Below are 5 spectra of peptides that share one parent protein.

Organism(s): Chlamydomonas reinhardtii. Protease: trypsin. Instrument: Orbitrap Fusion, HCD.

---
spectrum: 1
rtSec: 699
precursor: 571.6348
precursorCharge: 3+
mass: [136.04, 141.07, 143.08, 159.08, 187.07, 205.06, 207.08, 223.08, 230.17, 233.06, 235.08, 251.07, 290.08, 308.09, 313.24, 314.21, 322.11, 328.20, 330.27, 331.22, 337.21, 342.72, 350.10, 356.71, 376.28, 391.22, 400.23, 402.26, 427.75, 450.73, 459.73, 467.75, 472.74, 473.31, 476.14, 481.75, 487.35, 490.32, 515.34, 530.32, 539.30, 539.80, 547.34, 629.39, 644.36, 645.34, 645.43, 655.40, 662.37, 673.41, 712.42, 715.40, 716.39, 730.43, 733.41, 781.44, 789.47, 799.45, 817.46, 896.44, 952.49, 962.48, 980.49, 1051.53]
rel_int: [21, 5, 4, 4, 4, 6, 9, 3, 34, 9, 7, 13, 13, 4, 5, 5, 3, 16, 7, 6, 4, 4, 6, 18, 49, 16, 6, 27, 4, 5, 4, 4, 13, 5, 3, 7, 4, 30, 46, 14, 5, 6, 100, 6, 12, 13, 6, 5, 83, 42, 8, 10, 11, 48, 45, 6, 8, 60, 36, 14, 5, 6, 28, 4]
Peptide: [TMT6plex]-TALGTGSM[Dioxidation]ADGNK[TMT6plex] 90%
Annotated peaks: 547.34 -> y3, 662.37 -> y4, 799.45 -> b7-H2O, 376.28 -> y1, 730.43 -> b6, 515.34 -> b3, 733.41 -> y5, 673.41 -> b5, 817.46 -> b7, 230.17 -> whole tag, 490.32 -> y2, 980.49 -> b8, 402.26 -> b2, 530.32 -> y3-NH3, 896.44 -> y6, 290.08 -> internal GSM[Dioxidation]-H2O, 251.07 -> internal SM[Dioxidation], 645.34 -> y4-NH3, 644.36 -> y4-H2O, 716.39 -> y5-NH3, 715.40 -> y5-H2O, 207.08 -> internal M[Dioxidation]A-CO, 233.06 -> internal SM[Dioxidation]-H2O, 712.42 -> b6-H2O, 789.47 -> a7, 235.08 -> internal M[Dioxidation]A, 331.22 -> b1, 350.10 -> internal M[Dioxidation]AD, 962.48 -> b8-H2O, 141.07 -> internal GT-H2O, 655.40 -> b5-H2O, 952.49 -> a8, 487.35 -> a3, 1051.53 -> b9, 187.07 -> internal AD, 308.09 -> internal GSM[Dioxidation], 159.08 -> internal GT, 223.08 -> internal SM[Dioxidation]-CO, 322.11 -> internal SM[Dioxidation]A

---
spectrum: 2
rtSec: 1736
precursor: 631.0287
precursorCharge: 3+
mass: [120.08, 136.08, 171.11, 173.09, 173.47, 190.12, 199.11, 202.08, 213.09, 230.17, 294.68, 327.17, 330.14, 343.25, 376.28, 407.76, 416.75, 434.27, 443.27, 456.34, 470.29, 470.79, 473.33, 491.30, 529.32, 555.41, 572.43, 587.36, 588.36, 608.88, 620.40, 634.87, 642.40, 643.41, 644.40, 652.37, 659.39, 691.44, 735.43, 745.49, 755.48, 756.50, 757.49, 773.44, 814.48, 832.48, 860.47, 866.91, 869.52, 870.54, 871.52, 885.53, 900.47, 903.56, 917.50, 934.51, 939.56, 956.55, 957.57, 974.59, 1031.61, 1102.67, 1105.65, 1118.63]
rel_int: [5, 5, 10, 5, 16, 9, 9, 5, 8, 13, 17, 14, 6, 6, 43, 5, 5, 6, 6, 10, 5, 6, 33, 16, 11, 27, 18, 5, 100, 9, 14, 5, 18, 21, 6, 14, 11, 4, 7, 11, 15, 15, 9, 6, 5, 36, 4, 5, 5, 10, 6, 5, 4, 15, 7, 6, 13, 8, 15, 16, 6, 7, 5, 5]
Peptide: [TMT6plex]-LLVW[Trp->Kynurenin]SAAGSNAPDK[TMT6plex] 90%
Annotated peaks: 588.36 -> y3, 376.28 -> y1, 555.41 -> b3, 294.68 -> y3(2+), 491.30 -> y2, 974.59 -> b7, 903.56 -> b6, 230.17 -> whole tag, 659.39 -> y4, 745.49 -> b4, 456.34 -> b2, 213.09 -> internal PD, 917.50 -> y7, 330.14 -> internal AGSN, 1031.61 -> b8, 343.25 -> b1, 773.44 -> y5, 1118.63 -> b9, 885.53 -> b6-H2O, 202.08 -> internal SN, 860.47 -> y6, 900.47 -> y7-NH3

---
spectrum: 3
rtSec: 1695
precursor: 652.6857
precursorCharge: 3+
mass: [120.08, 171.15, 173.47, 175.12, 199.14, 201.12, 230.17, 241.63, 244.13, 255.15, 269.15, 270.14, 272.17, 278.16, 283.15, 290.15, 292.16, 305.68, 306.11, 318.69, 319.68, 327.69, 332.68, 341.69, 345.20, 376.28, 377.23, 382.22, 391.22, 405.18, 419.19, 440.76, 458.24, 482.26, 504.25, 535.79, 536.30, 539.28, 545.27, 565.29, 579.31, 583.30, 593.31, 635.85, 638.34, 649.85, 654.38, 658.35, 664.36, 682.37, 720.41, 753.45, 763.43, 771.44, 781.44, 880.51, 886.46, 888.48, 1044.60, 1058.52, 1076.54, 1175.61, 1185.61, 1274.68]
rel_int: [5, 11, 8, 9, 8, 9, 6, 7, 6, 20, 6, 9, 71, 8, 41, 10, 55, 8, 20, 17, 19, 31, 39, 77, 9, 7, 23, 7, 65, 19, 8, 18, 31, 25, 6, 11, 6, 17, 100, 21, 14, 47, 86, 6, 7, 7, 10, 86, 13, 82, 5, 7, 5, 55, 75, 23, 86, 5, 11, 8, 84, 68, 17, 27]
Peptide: [TMT6plex]-DHTVVVW[Trp->Kynurenin]DLLSGEPR 90%
Annotated peaks: 545.27 -> y5, 593.31 -> b8(2+), 886.46 -> y8, 658.35 -> y6, 1076.54 -> y9, 682.37 -> b4, 341.69 -> b4(2+), 781.44 -> b5, 272.17 -> y2, 1175.61 -> y10, 391.22 -> b5(2+), 292.16 -> b3(2+), 771.44 -> y7, 583.30 -> b3, 283.15 -> b3-H2O(2+), 332.68 -> b4-H2O(2+), 458.24 -> y4, 1274.68 -> y11, 482.26 -> b2, 880.51 -> b6, 565.29 -> b3-H2O, 255.15 -> y2-NH3, 306.11 -> internal W[Trp->Kynurenin]D, 405.18 -> internal VW[Trp->Kynurenin]D, 440.76 -> b6(2+), 1185.61 -> b8, 664.36 -> b4-H2O, 535.79 -> b7(2+), 171.15 -> internal VV-CO, 290.15 -> internal VW[Trp->Kynurenin], 654.38 -> a4, 175.12 -> y1, 201.12 -> internal TV, 345.20 -> b1, 1058.52 -> y9-H2O, 419.19 -> internal W[Trp->Kynurenin]DL, 199.14 -> internal VV, 649.85 -> b9(2+), 241.63 -> b2(2+), 382.22 -> b5-H2O(2+), 753.45 -> a5, 504.25 -> internal VVW[Trp->Kynurenin]D, 230.17 -> whole tag, 763.43 -> b5-H2O

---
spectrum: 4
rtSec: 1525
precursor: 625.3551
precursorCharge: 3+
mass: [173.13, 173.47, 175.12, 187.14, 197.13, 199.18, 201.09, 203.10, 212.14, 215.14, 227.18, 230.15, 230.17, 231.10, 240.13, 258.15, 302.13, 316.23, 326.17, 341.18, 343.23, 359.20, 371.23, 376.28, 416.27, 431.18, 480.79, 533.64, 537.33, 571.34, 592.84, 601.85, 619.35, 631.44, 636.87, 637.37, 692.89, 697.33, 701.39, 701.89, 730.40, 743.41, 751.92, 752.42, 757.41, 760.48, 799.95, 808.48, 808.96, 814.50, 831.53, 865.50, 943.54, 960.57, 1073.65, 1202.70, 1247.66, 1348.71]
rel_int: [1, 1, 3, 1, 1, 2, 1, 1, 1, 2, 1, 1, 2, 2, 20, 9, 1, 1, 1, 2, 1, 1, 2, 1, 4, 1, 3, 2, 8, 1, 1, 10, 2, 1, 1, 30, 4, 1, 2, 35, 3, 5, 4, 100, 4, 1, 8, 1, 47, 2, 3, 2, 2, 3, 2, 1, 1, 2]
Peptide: GSILTEAELEAEVK[TMT6plex]R 99%
Annotated peaks: 752.42 -> y11(2+), 808.96 -> y12(2+), 701.89 -> y10(2+), 637.37 -> y9(2+), 240.13 -> b3-H2O, 601.85 -> y8(2+), 258.15 -> b3, 799.95 -> y12-H2O(2+), 537.33 -> y7(2+), 743.41 -> y11-H2O(2+), 416.27 -> y5(2+), 692.89 -> y10-H2O(2+), 960.57 -> y6, 175.12 -> y1, 480.79 -> y6(2+), 831.53 -> y5, 865.50 -> y13(2+), 215.14 -> internal LT, 199.18 -> internal IL-CO, 231.10 -> internal TE, 1073.65 -> y7, 371.23 -> b4, 814.50 -> y5-NH3, 230.17 -> whole tag, 619.35 -> p-H2O(3+), 943.54 -> y6-NH3, 302.13 -> internal TEA, 431.18 -> internal TEAE, 201.09 -> internal EA, 203.10 -> internal TE-CO, 230.15 -> a3, 631.44 -> y3, 343.23 -> a4, 760.48 -> y4, 197.13 -> internal LT-H2O, 316.23 -> y3(2+), 187.14 -> internal LT-CO, 227.18 -> internal IL, 1202.70 -> y8

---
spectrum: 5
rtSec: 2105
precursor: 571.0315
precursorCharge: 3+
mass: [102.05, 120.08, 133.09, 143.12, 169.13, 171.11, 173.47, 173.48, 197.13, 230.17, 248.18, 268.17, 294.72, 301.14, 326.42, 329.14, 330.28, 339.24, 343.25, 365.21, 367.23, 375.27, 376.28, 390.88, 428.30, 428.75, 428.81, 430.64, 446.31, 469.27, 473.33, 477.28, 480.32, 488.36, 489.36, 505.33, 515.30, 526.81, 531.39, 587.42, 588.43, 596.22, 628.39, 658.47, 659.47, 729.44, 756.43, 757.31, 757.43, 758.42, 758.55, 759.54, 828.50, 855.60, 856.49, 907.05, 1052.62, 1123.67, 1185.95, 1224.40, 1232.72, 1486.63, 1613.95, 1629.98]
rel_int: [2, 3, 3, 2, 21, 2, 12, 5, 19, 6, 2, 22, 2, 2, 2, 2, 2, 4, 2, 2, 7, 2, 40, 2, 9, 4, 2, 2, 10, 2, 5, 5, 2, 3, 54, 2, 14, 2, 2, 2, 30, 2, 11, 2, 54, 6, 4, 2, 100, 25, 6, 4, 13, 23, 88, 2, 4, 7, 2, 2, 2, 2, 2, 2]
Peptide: [TMT6plex]-LGDLEVPVAVLK[TMT6plex] 99%
Annotated peaks: 757.43 -> b5, 856.49 -> b6, 489.36 -> y2, 659.47 -> y4, 376.28 -> y1, 588.43 -> y3, 855.60 -> y6, 268.17 -> internal PVA, 169.13 -> internal VP-CO, 197.13 -> internal VP, 515.30 -> b3, 828.50 -> a6, 628.39 -> b4, 428.30 -> y6(2+), 1123.67 -> b9, 367.23 -> internal VPVA, 230.17 -> whole tag, 729.44 -> a5, 1052.62 -> b8, 102.05 -> imm E, 171.11 -> internal VA, 143.12 -> internal VA-CO, 343.25 -> b1, 480.32 -> internal PVAVL

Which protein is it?
Ion transport domain-containing protein (CHLRE_10g434600v5, A0A2K3DA34).